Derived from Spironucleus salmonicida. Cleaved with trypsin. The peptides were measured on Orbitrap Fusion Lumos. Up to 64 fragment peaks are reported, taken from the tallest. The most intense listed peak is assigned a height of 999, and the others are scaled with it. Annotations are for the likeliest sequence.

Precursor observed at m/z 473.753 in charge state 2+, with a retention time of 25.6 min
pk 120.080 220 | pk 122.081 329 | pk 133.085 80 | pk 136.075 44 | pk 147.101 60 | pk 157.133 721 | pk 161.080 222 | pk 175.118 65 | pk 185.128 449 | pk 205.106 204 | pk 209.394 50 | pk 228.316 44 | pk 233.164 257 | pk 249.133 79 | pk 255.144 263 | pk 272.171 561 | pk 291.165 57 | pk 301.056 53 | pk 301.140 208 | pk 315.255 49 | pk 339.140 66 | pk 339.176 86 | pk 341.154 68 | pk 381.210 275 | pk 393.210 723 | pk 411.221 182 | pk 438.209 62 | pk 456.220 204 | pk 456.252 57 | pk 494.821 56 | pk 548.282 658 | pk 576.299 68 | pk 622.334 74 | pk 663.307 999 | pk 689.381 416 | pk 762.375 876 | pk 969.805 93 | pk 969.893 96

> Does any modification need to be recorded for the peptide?
No modification to report.

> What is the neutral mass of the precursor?
With 1.00728 as the proton mass, (m/z − 1.00728) × 2 = 945.491 Da.

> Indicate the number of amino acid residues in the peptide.
8 residues long.

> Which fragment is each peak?
175.12,y(1) +R
272.17,y(2) +P
548.28,y(4) +FE
663.31,y(5) +D
762.38,y(6) +V
185.13,b(2) +AL
255.14,y(2)-NH3
381.21,b(4)-H2O
157.13,a(2)
120.08,imm F

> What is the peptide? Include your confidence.
ALVDFEPR
ID confidence: 99%

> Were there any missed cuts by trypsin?
There are none.

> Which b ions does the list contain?
b2.

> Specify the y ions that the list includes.
y1, y2, y4, y5 and y6.